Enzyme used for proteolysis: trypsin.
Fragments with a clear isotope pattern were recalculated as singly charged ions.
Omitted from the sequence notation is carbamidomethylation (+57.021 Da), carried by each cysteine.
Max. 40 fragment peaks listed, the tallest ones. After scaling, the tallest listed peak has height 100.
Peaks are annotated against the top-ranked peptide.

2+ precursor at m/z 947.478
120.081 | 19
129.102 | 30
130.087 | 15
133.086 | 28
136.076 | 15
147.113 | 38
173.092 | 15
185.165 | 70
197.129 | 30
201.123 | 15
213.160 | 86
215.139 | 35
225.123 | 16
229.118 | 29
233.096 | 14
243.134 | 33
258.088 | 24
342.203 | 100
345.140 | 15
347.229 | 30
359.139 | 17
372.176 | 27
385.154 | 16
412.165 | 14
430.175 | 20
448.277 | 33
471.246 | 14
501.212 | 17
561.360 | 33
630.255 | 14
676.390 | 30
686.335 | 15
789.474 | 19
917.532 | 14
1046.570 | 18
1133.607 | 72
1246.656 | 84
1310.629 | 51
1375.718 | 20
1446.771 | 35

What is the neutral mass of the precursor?
Neutral mass = 2 × (m/z − 1.00728) = 1892.941 Da.

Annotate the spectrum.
{"129.10": "y1-H2O", "130.09": "y1-NH3", "147.11": "y1", "258.09": "b3-H2O", "342.20": "int(LDL)", "345.14": "int(SEQ)", "347.23": "y3", "359.14": "b4-H2O", "430.18": "b5-H2O", "448.28": "y4", "501.21": "b6-H2O", "561.36": "y5", "630.26": "b7-H2O", "676.39": "y6", "789.47": "y7", "917.53": "y8", "1046.57": "y9", "1133.61": "y10", "1446.77": "y13"}

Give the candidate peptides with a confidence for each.
GSMTAAEISEQLDLTSIK
Posterior probability: 99%

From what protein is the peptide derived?
SFRICE_027164 (SFRICE_027164, A0A2H1V0X6, Spodoptera frugiperda), residues 131 to 148; number of other genes with the same peptide: 2.

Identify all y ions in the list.
y1, y3, y4, y5, y6, y7, y8, y9, y10 and y13.